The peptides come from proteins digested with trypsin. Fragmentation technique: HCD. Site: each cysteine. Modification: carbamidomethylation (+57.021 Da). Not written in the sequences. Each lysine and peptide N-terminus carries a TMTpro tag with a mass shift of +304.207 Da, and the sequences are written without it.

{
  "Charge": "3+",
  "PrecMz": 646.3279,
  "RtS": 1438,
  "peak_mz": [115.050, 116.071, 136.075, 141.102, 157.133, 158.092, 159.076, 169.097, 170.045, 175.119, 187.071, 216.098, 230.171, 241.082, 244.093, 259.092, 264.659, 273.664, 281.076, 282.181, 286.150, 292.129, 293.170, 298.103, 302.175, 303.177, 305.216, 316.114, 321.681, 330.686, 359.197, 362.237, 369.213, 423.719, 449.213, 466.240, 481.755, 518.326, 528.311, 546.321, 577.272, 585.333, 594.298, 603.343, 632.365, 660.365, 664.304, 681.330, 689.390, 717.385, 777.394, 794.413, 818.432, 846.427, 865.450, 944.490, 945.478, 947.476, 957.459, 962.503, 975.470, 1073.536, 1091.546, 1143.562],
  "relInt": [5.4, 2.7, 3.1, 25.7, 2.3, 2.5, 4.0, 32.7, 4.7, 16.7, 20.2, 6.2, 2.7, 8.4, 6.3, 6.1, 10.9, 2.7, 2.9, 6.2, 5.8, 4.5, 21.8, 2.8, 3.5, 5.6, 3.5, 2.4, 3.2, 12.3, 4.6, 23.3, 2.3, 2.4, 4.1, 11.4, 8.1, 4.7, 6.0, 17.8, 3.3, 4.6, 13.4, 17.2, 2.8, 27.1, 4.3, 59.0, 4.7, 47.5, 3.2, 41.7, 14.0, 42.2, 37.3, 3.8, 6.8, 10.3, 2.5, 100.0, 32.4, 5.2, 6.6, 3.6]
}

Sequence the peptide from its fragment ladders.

With a charge of 3+, the precursor at m/z 646.3279 amounts to 1935.962 Da as a neutral molecule.

The y series is read from the C-terminus and starts from water plus a proton (19.018):
y1 175.119: +156.101 = R
y2 303.177: +128.058 = Q
y3 466.240: +163.063 = Y
y4 594.298: +128.058 = Q
y5 681.330: +87.032 = S
y6 794.413: +113.083 = L/I
y7 865.450: +71.037 = A
y8 962.503: +97.053 = P
y9 1091.546: +129.043 = E
From the final y ion to the whole peptide (MH+): 845.42 = a gap that this step does not resolve

b series, read from the N-terminus, beginning at a proton (1.007):
b1 362.237: +361.230 = G with the terminal +304.21
b3 546.321: +184.084 = a gap (could be P + S, in either order)
b4 603.343: +57.022 = G
b5 660.365: +57.022 = G
b6 717.385: +57.020 = G
b7 846.427: +129.042 = E
b8 975.470: +129.043 = E
b10 1143.562: +168.092 = a gap (could be A + P, in either order)

So far the sequence reads G[184.084]GGGEEPALSQYQR, with masses in place of the unread parts. L is written for L/I.

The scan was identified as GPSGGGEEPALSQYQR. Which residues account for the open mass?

184.084 = PS (calculated 184.085)
Its calculated mass is 1935.961 Da, and the precursor gives 1935.962.

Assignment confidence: confident, 99%
Ion assignments:
ion	m/z
y1	175.12
y2	303.18
y3	466.24
y4	594.30
y5	681.33
y6	794.41
y7	865.45
y8	962.50
y8²⁺	481.76
y9	1091.55
b1	362.24
b3	546.32
b4	603.34
b5	660.37
b6	717.39
b7	846.43
b8	975.47
b10	1143.56
y1-NH3	158.09
y2-NH3	286.15
y3-NH3	449.21
y4-NH3	577.27
y5-NH3	664.30
y6-NH3	777.39
y8-H2O	944.49
y8-NH3	945.48
y9-H2O	1073.54
b3-H2O	528.31
b4-H2O	585.33
b8-H2O	957.46
a3	518.33
a5	632.37
a6	689.39
a7	818.43
a8	947.48
int GG	115.05
int PA-CO	141.10
int GE-CO	159.08
int PA	169.10
int GE	187.07
int SQ	216.10
int EE-H2O	241.08
int GGE	244.09
int EE	259.09
int PAL	282.18
int QY	292.13
int GEE-H2O	298.10
int GEE	316.11
int PALS	369.21
imm Y	136.08
tag ion	305.22